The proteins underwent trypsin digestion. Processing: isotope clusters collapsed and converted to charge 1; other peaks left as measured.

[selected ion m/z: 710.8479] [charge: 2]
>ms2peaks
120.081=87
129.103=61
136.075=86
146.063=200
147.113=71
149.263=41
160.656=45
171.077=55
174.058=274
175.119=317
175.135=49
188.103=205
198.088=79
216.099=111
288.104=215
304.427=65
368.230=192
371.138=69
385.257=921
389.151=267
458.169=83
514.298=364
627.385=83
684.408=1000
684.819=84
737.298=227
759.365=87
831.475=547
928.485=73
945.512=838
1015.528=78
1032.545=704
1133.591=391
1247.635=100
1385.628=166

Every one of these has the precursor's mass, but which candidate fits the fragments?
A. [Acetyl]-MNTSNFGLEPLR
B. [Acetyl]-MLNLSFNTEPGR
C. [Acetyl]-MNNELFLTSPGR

The peptide is [Acetyl]-MNTSNFGLEPLR (A).

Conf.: 0.99
Peak assignments: [(120.081, "Imm-F"), (146.063, "a1"), (174.058, "b1"), (175.119, "y1"), (188.103, "internal-NT-CO"), (198.088, "internal-NT-H2O"), (216.099, "internal-NT"), (288.104, "b2"), (368.230, "y3-NH3"), (371.138, "b3-H2O"), (385.257, "y3"), (389.151, "b3"), (458.169, "b4-H2O"), (514.298, "y4"), (627.385, "y5"), (684.408, "y6"), (737.298, "b6"), (831.475, "y7"), (928.485, "y8-NH3"), (945.512, "y8"), (1015.528, "y9-NH3"), (1032.545, "y9"), (1133.591, "y10"), (1247.635, "y11")]